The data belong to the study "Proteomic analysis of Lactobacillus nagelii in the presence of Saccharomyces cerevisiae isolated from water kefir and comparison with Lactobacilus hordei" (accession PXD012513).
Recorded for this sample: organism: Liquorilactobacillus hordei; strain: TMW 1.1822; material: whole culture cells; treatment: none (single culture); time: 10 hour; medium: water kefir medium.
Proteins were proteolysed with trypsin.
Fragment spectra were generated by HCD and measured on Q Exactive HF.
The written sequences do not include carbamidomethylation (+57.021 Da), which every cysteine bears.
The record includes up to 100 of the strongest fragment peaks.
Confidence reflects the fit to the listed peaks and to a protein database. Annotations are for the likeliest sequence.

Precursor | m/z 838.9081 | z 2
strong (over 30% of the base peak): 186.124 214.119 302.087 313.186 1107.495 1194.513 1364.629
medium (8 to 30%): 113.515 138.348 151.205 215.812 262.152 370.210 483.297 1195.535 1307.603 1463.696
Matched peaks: [(262.152, "y(2)"), (1107.495, "y(10)"), (1194.513, "y(11)"), (1307.603, "y(12)"), (1364.629, "y(13)"), (1463.696, "y(14)"), (214.119, "b(2)"), (313.186, "b(3)"), (370.210, "b(4)"), (483.297, "b(5)"), (186.124, "a(2)")]
First choice: NVVGLSDANTTEVDSR (90%)
Molecular formula: C67H113N21O29 | Mass error: +0.2 ppm | Neutral mass: 1675.802 Da | Order not shown by the fragments: N1-V2, D7-D14, S15-R16